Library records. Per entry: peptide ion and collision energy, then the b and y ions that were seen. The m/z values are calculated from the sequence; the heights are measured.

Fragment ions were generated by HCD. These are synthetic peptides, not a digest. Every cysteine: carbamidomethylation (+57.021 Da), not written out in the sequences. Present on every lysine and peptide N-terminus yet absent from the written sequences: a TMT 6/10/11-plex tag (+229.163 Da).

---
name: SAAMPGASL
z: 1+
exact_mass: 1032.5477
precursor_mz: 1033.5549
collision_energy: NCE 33
peakList:
  219.1339: 2  # y(2)
  317.2022: 10  # b(1)
  388.2393: 23  # b(2)
  444.2453: 23  # y(5)
  459.2765: 100  # b(3)
  575.2858: 4  # y(6)
  590.3170: 95  # b(4)
  687.3697: 2  # b(5)
  744.3912: 10  # b(6)
  815.4283: 12  # b(7)
  902.4603: 5  # b(8)

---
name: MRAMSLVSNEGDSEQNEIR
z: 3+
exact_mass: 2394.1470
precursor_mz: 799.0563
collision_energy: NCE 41
peakList:
  175.1190: 100  # y(1)
  259.1595: 31  # b(2)++
  288.2030: 65  # y(2)
  294.6781: 9  # b(3)++
  360.1983: 11  # b(4)++
  361.2107: 30  # b(1)
  403.7144: 37  # b(5)++
  417.2456: 9  # y(3)
  460.2564: 25  # b(6)++
  509.7906: 14  # b(7)++
  517.3118: 20  # b(2)
  531.2885: 15  # y(4)
  553.3066: 6  # b(8)++
  588.3489: 6  # b(3)
  610.3281: 8  # b(9)++
  659.3471: 21  # y(5)
  674.8494: 3  # b(10)++
  703.3601: 18  # b(11)++
  719.3894: 12  # b(4)
  760.8736: 4  # b(12)++
  806.4214: 34  # b(5)
  875.4218: 33  # y(7)
  919.5055: 23  # b(6)
  1018.5739: 5  # b(7)
  1047.4701: 10  # y(9)
  1105.6060: 2  # b(8)
  1176.5127: 4  # y(10)
  1219.6489: 2  # b(9)
  1377.5876: 4  # y(12)

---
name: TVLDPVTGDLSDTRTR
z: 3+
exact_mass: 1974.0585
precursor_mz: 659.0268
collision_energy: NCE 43
peakList:
  175.1190: 19  # y(1)
  216.6375: 1  # y(3)++
  267.1613: 42  # y(4)++
  276.1666: 14  # y(2)
  324.6748: 2  # y(5)++
  331.2179: 29  # b(1)
  368.1908: 3  # y(6)++
  424.7329: 24  # y(7)++
  430.2863: 41  # b(2)
  432.2677: 1  # y(3)
  482.2463: 1  # y(8)++
  510.7571: 2  # y(9)++
  533.3154: 12  # y(4)
  543.3704: 24  # b(3)
  561.2809: 4  # y(10)++
  610.8151: 1  # y(11)++
  648.3423: 2  # y(5)
  658.3973: 100  # b(4)
  735.3744: 2  # y(6)
  755.4501: 4  # b(5)
  848.4584: 2  # y(7)
  854.5185: 2  # b(6)
  1020.5068: 1  # y(9)
  1121.5546: 1  # y(10)
  1127.6146: 1  # b(9)

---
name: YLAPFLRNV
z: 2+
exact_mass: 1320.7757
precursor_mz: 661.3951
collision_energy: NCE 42
peakList:
  232.1292: 6  # y(2)
  388.2303: 6  # y(3)
  393.2336: 61  # b(1)
  501.3144: 4  # y(4)
  506.3176: 49  # b(2)
  545.8342: 12  # b(7)++
  577.3547: 100  # b(3)
  602.8557: 3  # b(8)++
  648.3828: 2  # y(5)
  674.4075: 5  # b(4)
  745.4355: 18  # y(6)
  816.4727: 14  # y(7)
  821.4759: 31  # b(5)
  929.5567: 14  # y(8)
  934.5599: 6  # b(6)

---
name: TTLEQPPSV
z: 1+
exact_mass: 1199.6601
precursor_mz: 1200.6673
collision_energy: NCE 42
peakList:
  205.1183: 16  # y(2)
  302.1711: 43  # y(3)
  331.2179: 57  # b(1)
  399.2238: 29  # y(4)
  432.2656: 100  # b(2)
  545.3496: 51  # b(3)
  674.3922: 54  # b(4)
  802.4508: 7  # b(5)

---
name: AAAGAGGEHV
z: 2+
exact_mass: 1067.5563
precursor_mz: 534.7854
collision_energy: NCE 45
peakList:
  255.1452: 84  # y(2)
  301.2073: 64  # b(1)
  372.2444: 72  # b(2)
  384.1878: 3  # y(3)
  441.2092: 3  # y(4)
  443.2816: 57  # b(3)
  476.2459: 10  # b(9)++
  498.2307: 5  # y(5)
  500.3030: 90  # b(4)
  569.2678: 2  # y(6)
  571.3401: 52  # b(5)
  626.2892: 4  # y(7)
  628.3616: 59  # b(6)
  685.3831: 100  # b(7)
  697.3264: 2  # y(8)
  814.4257: 65  # b(8)

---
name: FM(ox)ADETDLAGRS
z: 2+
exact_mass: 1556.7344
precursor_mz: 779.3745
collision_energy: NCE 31
peakList:
  262.1510: 2  # y(2)
  319.1725: 4  # y(3)
  377.2386: 26  # b(1)
  390.2096: 5  # y(4)
  503.2936: 100  # y(5)
  524.2740: 7  # b(2)
  595.3112: 4  # b(3)
  618.3206: 8  # y(6)
  710.3381: 22  # b(4)
  719.3682: 20  # y(7)
  726.8531: 23  # b(11)++
  839.3807: 9  # b(5)
  848.4108: 51  # y(8)
  940.4283: 2  # b(6)
  963.4378: 9  # y(9)
  1034.4749: 15  # y(10)
  1055.4553: 42  # b(7)
  1168.5393: 7  # b(8)
  1181.5103: 8  # y(11)
  1239.5764: 5  # b(9)
  1296.5979: 2  # b(10)

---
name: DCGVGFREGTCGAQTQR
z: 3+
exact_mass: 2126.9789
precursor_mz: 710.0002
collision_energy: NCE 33
peakList:
  175.1190: 100  # y(1)
  303.1775: 16  # y(2)
  345.1971: 56  # b(1)
  404.2252: 16  # y(3)
  505.2278: 16  # b(2)
  511.2580: 16  # b(7)++
  532.2838: 12  # y(4)
  562.2493: 62  # b(3)
  575.7793: 3  # b(8)++
  603.3209: 12  # y(5)
  632.2966: 6  # y(11)++
  654.8138: 9  # b(10)++
  660.3423: 41  # y(6)
  661.3177: 53  # b(4)
  718.3391: 62  # b(5)
  734.3415: 6  # y(13)++
  734.8292: 16  # b(11)++
  763.3399: 31  # b(12)++
  783.8757: 3  # y(14)++
  798.8585: 22  # b(13)++
  812.3865: 6  # y(15)++
  820.3730: 28  # y(7)
  862.8878: 16  # b(14)++
  865.4075: 19  # b(6)
  892.4018: 34  # y(16)++
  913.4116: 3  # b(15)++
  921.4207: 16  # y(8)
  977.4409: 16  # b(16)++
  978.4421: 50  # y(9)
  1107.4847: 25  # y(10)

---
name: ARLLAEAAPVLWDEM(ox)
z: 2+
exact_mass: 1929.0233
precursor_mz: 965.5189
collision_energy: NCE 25
peakList:
  166.0532: 19  # y(1)
  295.0958: 17  # y(2)
  301.2073: 2  # b(1)
  410.1228: 26  # y(3)
  457.3084: 2  # b(2)
  513.3189: 5  # b(8)++
  561.8453: 5  # b(9)++
  570.3925: 2  # b(3)
  596.2021: 39  # y(4)
  611.3795: 26  # b(10)++
  667.9215: 68  # b(11)++
  683.4766: 6  # b(4)
  709.2861: 23  # y(5)
  754.5137: 6  # b(5)
  760.9612: 35  # b(12)++
  818.4746: 100  # b(13)++
  882.9959: 62  # b(14)++
  905.4073: 32  # y(7)
  954.5934: 12  # b(7)
  976.4445: 7  # y(8)
  1025.6305: 42  # b(8)
  1047.4816: 3  # y(9)
  1176.5242: 1  # y(10)
  1221.7517: 15  # b(10)
  1334.8357: 19  # b(11)
  1520.9150: 4  # b(12)
  1635.9420: 1  # b(13)

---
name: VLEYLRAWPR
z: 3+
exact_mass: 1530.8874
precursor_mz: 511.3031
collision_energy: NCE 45
peakList:
  175.1190: 57  # y(1)
  272.1717: 37  # y(2)
  329.2386: 65  # b(1)
  343.1983: 2  # y(5)++
  399.7403: 3  # y(6)++
  442.3227: 57  # b(2)
  458.2510: 15  # y(3)
  481.2720: 11  # y(7)++
  502.3105: 28  # b(6)++
  529.2881: 39  # y(4)
  537.8291: 5  # b(7)++
  545.7933: 3  # y(8)++
  571.3653: 100  # b(3)
  602.3353: 8  # y(9)++
  630.8687: 3  # b(8)++
  734.4286: 32  # b(4)
  798.4733: 1  # y(6)
  847.5127: 12  # b(5)
  1003.6138: 2  # b(6)
  1203.6633: 2  # y(9)